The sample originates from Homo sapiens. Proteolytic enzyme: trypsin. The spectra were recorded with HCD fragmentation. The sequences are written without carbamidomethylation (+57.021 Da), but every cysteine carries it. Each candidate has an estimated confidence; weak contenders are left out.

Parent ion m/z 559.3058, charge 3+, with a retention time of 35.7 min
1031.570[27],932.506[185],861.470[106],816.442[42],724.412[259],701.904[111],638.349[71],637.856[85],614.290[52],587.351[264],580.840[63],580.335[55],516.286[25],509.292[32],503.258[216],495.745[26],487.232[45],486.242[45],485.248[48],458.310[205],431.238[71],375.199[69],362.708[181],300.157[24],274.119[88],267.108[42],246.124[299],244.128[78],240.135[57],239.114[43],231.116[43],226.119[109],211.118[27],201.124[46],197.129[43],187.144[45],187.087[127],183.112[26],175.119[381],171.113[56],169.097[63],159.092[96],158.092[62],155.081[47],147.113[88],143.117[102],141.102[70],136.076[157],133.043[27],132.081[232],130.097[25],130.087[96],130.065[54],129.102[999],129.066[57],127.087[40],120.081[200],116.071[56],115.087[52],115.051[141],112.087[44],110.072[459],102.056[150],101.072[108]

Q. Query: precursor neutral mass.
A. From (m/z − 1.00728) × 3 we get 1674.896 Da.

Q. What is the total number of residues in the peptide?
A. 14 amino acid residues.

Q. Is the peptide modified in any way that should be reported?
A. Modifications to report: none.

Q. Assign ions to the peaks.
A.
175.119  y1
458.310  y4
587.351  y5
724.412  y6
362.708  y6++
861.470  y7
431.238  y7++
932.506  y8
1031.570  y9
516.286  y9++
580.335  y10++
637.856  y11++
701.904  y12++
274.119  b2
158.092  y1-NH3
246.124  a2
143.117  internal VA-CO
171.113  internal VA
239.114  internal HE-CO
244.128  internal KD
267.108  internal HE
300.157  internal EGL
102.056  imm. E
110.072  imm. H
112.087  imm. R-NH3
159.092  imm. W
580.840  y10++ 13C

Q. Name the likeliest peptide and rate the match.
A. SWKDKVAHHEGLIR [99%]

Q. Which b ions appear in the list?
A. b2.

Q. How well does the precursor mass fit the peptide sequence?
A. A theoretical m/z of 559.3058 puts the error at +0.1 ppm.

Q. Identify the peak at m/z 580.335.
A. The signal at m/z 580.335 corresponds to y10++, namely the last 10 residues (KVAHHEGLIR), charge 2+.